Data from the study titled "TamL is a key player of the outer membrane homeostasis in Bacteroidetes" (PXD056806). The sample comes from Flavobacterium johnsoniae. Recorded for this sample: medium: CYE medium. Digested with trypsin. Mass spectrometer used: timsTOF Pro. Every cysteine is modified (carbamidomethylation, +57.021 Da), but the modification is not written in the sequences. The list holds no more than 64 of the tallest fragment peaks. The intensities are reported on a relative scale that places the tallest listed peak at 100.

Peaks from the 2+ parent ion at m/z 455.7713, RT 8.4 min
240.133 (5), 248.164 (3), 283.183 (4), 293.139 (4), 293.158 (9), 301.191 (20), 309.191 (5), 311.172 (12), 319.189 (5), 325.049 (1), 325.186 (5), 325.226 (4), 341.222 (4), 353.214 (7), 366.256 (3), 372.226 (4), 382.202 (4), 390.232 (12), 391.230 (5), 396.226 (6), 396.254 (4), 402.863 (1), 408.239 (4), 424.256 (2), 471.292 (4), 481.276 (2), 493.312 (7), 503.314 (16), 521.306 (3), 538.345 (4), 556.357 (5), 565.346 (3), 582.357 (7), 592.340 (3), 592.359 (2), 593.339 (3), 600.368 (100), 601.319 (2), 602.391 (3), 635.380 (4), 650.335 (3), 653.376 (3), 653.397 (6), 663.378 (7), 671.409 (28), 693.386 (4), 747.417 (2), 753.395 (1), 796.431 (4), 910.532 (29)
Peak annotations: y6 at 600.368; prec at 910.532; y7 at 671.409; y3-H2O at 301.191; y5 at 503.314; y4 at 390.232; b3 at 311.172; b3-H2O at 293.158; y6-H2O at 582.357; a5 at 493.312; b7 at 663.378; internal APLA at 353.214; y7-H2O at 653.397; b2 at 240.133; a7 at 635.380; y4-H2O at 372.226; y2 at 248.164; b5 at 521.306; b6 at 592.340
First choice: [Glu->pyro-Glu]-EKAPLAATK
Conf.: medium
Measured neutral mass: 909.528 Da